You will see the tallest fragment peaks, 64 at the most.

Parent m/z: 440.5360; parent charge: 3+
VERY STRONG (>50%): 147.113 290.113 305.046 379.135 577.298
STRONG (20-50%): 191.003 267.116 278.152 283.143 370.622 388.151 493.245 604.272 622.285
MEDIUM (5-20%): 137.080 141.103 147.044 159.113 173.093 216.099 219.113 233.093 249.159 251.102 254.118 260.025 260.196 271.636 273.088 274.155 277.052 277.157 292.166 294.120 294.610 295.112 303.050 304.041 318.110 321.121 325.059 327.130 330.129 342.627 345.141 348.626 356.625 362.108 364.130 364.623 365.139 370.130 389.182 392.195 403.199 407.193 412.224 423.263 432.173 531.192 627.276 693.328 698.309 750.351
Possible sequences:
  KYN[Deamidated]YGAETNMK, 98%
PTMs: deamidation on N3
Chemical formula: C57H86N14O20S
Calculated mass: 1318.5864 Da
Error: -0.1 ppm
Backbone bonds with an ion: 9 of 10
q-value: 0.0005
From protein: Egg-specific protein (693022, Q17219)
Precursor neutral mass: 1318.586 Da
Fragment assignments:
- y1, 147.11
- y2, 278.15
- y4, 493.25
- y5, 622.29
- y5-H2O, 604.27
- y3, 392.20
- b5, 627.28
- b3-H2O, 389.18
- b3, 407.19
- int ETN-H2O, 327.13
- int ETN, 345.14
- b2-H2O, 274.16
- y7, 750.35
- b2, 292.17
- y6, 693.33
- b6, 698.31

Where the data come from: The material is from Bombyx mori. Conditions of this sample: material: whole animal; time: egg, freshly laid (white); stage: egg. The proteins had been digested by trypsin. Recorded with HCD fragmentation (instrument: Orbitrap Exploris 480).